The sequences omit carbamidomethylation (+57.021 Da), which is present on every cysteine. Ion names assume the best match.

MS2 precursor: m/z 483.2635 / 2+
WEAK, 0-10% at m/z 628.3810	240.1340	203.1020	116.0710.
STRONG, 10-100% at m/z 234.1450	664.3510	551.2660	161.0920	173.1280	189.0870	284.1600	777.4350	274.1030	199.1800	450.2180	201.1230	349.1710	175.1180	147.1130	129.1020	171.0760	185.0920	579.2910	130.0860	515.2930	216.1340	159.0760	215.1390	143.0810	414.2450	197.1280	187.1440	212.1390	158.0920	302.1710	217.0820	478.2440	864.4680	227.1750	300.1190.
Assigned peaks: 147.11 (y1), 234.15 (y2), 349.17 (y3), 450.22 (y4), 551.27 (y5), 664.35 (y6), 777.44 (y7), 864.47 (y8), 189.09 (b2), 302.17 (b3), 129.10 (y1-H2O), 130.09 (y1-NH3), 216.13 (y2-H2O), 171.08 (b2-H2O), 284.16 (b3-H2O), 161.09 (a2), 173.13 (int SI-CO), 185.09 (int TT-H2O), 187.14 (int IT-CO), 197.13 (int IT-H2O), 199.18 (int II-CO), 201.12 (int SI), 203.10 (int TT), 215.14 (int IT), 217.08 (int TD), 227.18 (int II)
Leading candidate: TSIITTDSK [confident]
Explained intensity: 80%; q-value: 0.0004; Order not shown by the fragments: none

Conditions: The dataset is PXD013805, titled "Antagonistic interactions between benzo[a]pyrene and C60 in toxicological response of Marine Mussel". Sample origin: Mytilus galloprovincialis. Protein digestion was performed with trypsin. MS instrument: LTQ Orbitrap Velos.